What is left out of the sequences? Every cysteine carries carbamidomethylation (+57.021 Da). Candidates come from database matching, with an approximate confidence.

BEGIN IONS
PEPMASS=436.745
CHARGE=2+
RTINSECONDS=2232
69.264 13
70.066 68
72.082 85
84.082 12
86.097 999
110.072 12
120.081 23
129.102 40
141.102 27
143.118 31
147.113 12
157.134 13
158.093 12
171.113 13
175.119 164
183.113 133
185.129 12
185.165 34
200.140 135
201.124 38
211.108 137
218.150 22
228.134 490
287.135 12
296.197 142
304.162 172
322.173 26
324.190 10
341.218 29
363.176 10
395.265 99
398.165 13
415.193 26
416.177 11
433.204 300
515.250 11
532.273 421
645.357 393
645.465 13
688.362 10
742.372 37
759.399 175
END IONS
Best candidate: LNIVEER
Confidence: 99%
Monoisotopic mass: 871.4763 Da | Explained intensity: 82% | Bond coverage: 6 of 6 | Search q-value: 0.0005 | Residues the ladder does not order: none
What each peak is:
72.082,imm. V
86.097,imm. L/I
158.093,y1-NH3
175.119,y1
200.140,a2
211.108,b2-NH3
228.134,b2
287.135,y2-NH3
304.162,y2
324.190,b3-NH3
341.218,b3
415.193,y3-H2O
416.177,y3-NH3
433.204,y3
515.250,y4-NH3
532.273,y4
645.357,y5
742.372,y6-NH3
759.399,y6

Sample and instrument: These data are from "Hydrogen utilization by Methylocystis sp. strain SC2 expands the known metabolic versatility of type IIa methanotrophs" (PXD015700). The sample under study is from Methylocystis hydrogenophila. The sample: strain: SC2; material: cells. Digest: trypsin. Acquisition instrument: Q Exactive.